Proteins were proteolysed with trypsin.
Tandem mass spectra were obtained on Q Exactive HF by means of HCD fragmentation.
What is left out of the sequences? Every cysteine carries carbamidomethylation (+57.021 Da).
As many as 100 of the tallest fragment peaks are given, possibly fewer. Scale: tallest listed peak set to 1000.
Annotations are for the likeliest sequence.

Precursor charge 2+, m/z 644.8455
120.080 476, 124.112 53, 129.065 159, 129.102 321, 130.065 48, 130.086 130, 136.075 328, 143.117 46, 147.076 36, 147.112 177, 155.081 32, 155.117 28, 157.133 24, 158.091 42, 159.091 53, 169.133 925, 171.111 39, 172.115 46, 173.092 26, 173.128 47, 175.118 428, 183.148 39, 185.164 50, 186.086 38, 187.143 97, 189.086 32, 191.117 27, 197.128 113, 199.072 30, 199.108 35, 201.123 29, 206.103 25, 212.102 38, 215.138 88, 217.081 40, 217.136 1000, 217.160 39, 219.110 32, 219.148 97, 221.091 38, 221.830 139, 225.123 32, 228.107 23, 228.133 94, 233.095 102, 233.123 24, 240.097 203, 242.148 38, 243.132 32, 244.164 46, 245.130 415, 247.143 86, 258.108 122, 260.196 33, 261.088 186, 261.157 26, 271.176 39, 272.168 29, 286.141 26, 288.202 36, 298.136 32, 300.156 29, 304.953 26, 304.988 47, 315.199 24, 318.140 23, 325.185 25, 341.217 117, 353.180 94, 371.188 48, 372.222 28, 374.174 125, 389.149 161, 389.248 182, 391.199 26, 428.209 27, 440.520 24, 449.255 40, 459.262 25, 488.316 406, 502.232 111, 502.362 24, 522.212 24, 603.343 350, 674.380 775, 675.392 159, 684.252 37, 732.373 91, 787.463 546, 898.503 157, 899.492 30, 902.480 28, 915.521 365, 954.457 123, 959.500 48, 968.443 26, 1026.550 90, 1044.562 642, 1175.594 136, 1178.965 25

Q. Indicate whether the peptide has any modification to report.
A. No, nothing to report.

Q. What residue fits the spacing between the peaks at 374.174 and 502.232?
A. The difference is 128.058, which corresponds to glutamine (Q), residue mass 128.059.

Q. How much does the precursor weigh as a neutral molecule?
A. 1287.676 Da [(m/z − 1.00728) × 2].

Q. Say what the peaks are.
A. 158.091 (y1-NH3) | 173.128 (internal-VT-CO) | 175.118 (y1) | 187.143 (internal-TL-CO) | 197.128 (internal-TL-H2O) | 201.123 (internal-VT) | 215.138 (internal-TL) | 217.136 (a2) | 233.095 (internal-ME-CO) | 240.097 (internal-EQ-H2O) | 242.148 (internal-QL) | 245.130 (b2) | 258.108 (internal-EQ) | 261.088 (internal-ME) | 271.176 (y2-NH3) | 288.202 (y2) | 300.156 (internal-LAD) | 353.180 (internal-EQL-H2O) | 371.188 (internal-EQL) | 372.222 (y3-NH3) | 374.174 (b3) | 389.149 (internal-MEQ) | 389.248 (y3) | 428.209 (internal-QLAD) | 449.255 (y8-H2O++) | 488.316 (y4) | 502.232 (b4) | 603.343 (y5) | 674.380 (y6) | 787.463 (y7) | 915.521 (y8) | 1026.550 (y9-H2O) | 1044.562 (y9) | 1175.594 (y10)

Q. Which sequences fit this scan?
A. IMEQLADVTLR
How sure: 99%

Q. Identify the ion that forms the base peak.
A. You are looking at a2 at m/z 217.136, which corresponds to the first 2 residues (IM), charge 1+, minus CO.